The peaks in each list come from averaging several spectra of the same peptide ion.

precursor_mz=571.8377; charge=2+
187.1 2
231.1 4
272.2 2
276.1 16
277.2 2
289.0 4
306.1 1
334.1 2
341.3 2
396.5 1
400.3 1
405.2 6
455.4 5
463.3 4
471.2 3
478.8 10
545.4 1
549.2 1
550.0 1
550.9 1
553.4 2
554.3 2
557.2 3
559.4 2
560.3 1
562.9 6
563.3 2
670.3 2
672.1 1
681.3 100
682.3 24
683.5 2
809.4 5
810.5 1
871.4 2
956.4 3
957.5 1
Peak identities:
187.1	b2
334.1	b3
405.2	y7²⁺
471.2	y4
478.8	y8²⁺
562.9	precursor-H2O²⁺
681.3	y6
682.3	y6+i
809.4	y7
810.5	y7+i
871.4	b8
956.4	y8
957.5	y8+i
Proposed peptide: SVFKPIAQPR
Confidence: 99%
Modified residues: none | Formula: C53H87N15O13 | Source protein: Phosphate acetyltransferase (pta, P0A9M8) | Residues: 35-44 | Protein's organism: Escherichia coli

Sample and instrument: The sample was prepared from Escherichia coli. The technique used to fragment the peptides was CID. Fragment tolerance: 0.5 m/z.